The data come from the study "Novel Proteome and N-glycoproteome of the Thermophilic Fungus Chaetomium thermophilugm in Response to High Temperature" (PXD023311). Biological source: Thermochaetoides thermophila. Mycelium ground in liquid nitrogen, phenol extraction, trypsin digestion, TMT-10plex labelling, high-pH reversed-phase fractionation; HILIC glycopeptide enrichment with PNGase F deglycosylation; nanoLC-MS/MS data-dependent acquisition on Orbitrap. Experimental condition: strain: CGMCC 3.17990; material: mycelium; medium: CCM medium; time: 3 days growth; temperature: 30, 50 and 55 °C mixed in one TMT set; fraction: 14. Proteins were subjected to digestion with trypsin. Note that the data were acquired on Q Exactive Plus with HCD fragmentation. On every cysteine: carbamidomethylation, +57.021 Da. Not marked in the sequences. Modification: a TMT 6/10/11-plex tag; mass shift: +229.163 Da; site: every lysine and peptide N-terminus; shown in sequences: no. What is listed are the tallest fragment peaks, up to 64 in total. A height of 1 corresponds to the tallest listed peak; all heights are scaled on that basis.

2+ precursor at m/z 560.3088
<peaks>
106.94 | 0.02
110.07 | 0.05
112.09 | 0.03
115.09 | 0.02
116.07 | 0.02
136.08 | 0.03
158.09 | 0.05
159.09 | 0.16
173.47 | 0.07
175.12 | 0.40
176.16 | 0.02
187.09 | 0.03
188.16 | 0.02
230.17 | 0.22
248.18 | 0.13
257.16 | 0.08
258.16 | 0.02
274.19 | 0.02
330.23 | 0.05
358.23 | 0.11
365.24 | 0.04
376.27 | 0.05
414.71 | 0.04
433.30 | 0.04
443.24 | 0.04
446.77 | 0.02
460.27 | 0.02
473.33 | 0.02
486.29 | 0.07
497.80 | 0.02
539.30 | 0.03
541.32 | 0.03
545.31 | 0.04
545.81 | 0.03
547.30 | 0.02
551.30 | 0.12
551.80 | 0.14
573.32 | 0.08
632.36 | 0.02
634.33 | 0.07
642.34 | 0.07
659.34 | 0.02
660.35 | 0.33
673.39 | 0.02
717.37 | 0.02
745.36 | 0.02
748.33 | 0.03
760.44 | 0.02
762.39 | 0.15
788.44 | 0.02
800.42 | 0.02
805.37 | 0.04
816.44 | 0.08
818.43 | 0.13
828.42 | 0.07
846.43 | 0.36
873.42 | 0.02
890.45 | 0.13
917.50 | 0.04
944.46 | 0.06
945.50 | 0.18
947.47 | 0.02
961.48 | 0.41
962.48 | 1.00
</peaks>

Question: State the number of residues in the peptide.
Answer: Number of residues: 7.

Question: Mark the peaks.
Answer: y1 at 175.12, y2 at 274.19, y3 at 460.27, y4 at 547.30, y5 at 634.33, y6 at 762.39, b1 at 358.23, b2 at 486.29, b3 at 573.32, b4 at 660.35, b5 at 846.43, b6 at 945.50, y1-NH3 at 158.09, y2-NH3 at 257.16, y3-NH3 at 443.24, y6-NH3 at 745.36, b4-H2O at 642.34, b5-H2O at 828.42, a1 at 330.23, a4 at 632.36, a5 at 818.43, a6 at 917.50, precursor-H2O++ at 551.30, precursor-NH3++ at 551.80, imm. R-NH3 at 112.09, imm. W at 159.09, cleaved tag at 230.17

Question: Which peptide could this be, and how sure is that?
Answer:
* QQSSWVR [99%]

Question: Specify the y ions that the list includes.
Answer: y1, y2, y3, y4, y5 and y6.

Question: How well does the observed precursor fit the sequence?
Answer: Referenced to the computed m/z of 560.3090, the error is -0.4 ppm.

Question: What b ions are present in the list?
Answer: b1, b2, b3, b4, b5 and b6.